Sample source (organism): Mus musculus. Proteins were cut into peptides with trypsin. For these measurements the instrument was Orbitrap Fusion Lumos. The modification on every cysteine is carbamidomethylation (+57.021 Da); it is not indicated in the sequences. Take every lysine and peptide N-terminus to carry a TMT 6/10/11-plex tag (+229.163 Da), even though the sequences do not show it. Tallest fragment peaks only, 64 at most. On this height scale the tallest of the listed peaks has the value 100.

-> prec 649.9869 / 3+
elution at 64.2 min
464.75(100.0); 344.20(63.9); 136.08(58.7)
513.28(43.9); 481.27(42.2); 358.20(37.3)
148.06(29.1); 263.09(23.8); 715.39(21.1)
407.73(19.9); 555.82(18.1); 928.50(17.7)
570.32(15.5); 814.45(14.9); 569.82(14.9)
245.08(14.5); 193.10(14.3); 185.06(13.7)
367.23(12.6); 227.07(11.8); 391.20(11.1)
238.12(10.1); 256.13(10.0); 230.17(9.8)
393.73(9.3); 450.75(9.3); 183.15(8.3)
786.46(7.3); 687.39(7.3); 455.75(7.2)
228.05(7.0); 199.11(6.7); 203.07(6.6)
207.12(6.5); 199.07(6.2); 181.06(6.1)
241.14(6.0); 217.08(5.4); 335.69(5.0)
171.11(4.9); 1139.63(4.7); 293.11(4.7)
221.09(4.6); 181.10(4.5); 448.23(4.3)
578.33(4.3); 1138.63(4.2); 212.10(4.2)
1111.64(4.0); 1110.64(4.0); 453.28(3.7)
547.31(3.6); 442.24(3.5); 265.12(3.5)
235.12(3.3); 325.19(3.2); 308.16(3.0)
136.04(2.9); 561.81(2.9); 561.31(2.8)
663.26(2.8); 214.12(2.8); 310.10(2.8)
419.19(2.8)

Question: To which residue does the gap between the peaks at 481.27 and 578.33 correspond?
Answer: Peak-to-peak difference 97.06; matches proline (P), residue mass 97.05.

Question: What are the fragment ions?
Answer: {"y1 +E": 148.06, "y2 +D": 263.09, "b1 +H": 367.23, "b2 +N": 481.27, "b2(2+)": 241.14, "b3 +P": 578.33, "b4 +H": 715.39, "b4(2+)": 358.20, "b5 +V": 814.45, "b5(2+)": 407.73, "b6 +N": 928.50, "b6(2+)": 464.75, "b7(2+) +P": 513.28, "b8 +L": 1138.63, "b8(2+)": 569.82, "y2-H2O": 245.08, "b6-H2O(2+)": 455.75, "a2": 453.28, "a4": 687.39, "a5": 786.46, "a8": 1110.64, "int PT-CO": 171.11, "int PT-H2O": 181.10, "int GY-CO": 193.10, "int PT": 199.11, "int PH-CO": 207.12, "int NP": 212.10, "int VN": 214.12, "int GY": 221.09, "int PH": 235.12, "int PTG-H2O": 238.12, "int PTG": 256.13, "int YE-CO": 265.12, "int YE": 293.11, "int NPL": 325.19, "int PTGY": 419.19, "int NPHV": 448.23, "int PTGYED": 663.26, "immonium Y": 136.08, "whole tag": 230.17, "b8(2+) iso1": 570.32, "a8 iso1": 1111.64, "b8 iso1": 1139.63}

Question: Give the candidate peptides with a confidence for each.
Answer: HNPHVNPLPTGYEDE
Match probability: 99%

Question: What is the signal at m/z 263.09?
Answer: The identity of the m/z 263.09 peak is y2: the last 2 residues (DE), charge 1+.

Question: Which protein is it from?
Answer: Cytochrome c oxidase subunit 6A1, mitochondrial (Cox6a1, P43024), residues 97 to 111.